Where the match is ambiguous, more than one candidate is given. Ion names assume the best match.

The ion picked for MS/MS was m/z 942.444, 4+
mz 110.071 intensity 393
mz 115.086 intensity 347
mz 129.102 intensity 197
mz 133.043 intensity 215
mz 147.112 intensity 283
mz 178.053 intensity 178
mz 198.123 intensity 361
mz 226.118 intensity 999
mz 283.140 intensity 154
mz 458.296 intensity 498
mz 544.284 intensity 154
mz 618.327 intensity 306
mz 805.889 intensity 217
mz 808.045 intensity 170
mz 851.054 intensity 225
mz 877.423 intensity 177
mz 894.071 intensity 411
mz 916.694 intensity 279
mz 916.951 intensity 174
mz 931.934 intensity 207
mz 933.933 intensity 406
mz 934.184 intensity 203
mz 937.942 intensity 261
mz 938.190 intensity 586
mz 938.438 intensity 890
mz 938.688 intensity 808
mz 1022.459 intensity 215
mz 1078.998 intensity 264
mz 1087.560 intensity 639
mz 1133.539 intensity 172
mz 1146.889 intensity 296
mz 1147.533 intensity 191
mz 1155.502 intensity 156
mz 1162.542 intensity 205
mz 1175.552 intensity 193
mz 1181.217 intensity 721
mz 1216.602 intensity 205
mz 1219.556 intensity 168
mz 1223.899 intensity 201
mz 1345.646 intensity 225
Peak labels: y1 147.112, y4 458.296, y5 618.327, y7 877.423, y9 1087.560, y9^2 544.284, y10 1216.602, y11 1345.646, y13^2 805.889, y15^2 937.942, b17^2 1022.459, b18^2 1078.998, b19^2 1147.533, b20^3 808.045, b21^3 851.054, b22^3 894.071, y1-H2O 129.102, b16-NH3^2 938.438, precursor-NH3^4 938.190, internal PQ-CO 198.123, internal PQ 226.118, internal QGP 283.140, Imm-H 110.071, Imm-C(cam) 133.043
Match: SQGPQQRPPLLQQC(cam)C(cam)NELHQEEPLC(cam)VC(cam)PTLK with a sodium ion in place of a proton (+21.982 Da) (unlocalised) (confidence 0.40)
Observed mass: 3765.747 Da

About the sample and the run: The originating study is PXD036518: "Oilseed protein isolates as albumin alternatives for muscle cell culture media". Sample details: organism: Brassica napus; material: rapeseed protein isolate; extract: alkaline extraction, acid precipitation, soluble at pH 7.2, ultrafiltration 3 kDa. For digestion, trypsin was used. Fragmentation by HCD; spectra measured on Orbitrap Exploris 480.